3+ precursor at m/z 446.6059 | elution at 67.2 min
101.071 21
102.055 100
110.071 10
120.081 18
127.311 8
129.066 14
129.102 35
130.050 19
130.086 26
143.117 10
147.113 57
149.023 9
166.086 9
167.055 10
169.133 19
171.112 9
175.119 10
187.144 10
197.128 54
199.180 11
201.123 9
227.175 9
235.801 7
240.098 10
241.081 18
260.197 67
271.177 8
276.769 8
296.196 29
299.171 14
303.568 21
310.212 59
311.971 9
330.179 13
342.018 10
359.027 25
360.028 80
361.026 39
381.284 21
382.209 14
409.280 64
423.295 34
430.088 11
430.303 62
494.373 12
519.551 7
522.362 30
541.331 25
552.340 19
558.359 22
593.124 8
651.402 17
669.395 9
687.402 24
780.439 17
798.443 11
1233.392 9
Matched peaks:
y1 +K	147.113
y2 +I	260.197
y3++ +I	187.144
y4 +G	430.303
y5 +Q	558.359
y6 +E	687.402
b2 +VP	197.128
b3 +V	296.196
b4 +L	409.280
b5 +L	522.362
b6 +E	651.402
y1-H2O	129.102
y1-NH3	130.086
y5-NH3	541.331
y6-H2O	669.395
a2	169.133
a4	381.284
int. GI-CO	143.117
int. GI	171.112
int. LL-CO	199.180
int. LL	227.175
int. QGI	299.171
int. PVL	310.212
int. PVLL	423.295
int. PVLLE	552.340
immonium Q	101.071
immonium E	102.055
Peptide call: VPVLLEEQGIIK
ID confidence: 0.99
PTMs: none; Chemical formula: C62H108N14O18; Calculated monoisotopic mass: 1336.7966 Da; Mass error: -0.5 ppm; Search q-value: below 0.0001; Observed mass: 1336.796 Da

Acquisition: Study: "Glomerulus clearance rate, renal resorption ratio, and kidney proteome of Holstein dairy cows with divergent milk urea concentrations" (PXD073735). The sample is from Bos taurus. Experimental condition: strain: German Holstein; material: kidney cortex and medulla; medium: total mixed ration, 15% crude protein. Proteins were cut into peptides with trypsin. Mass spectrometer: Q Exactive HF.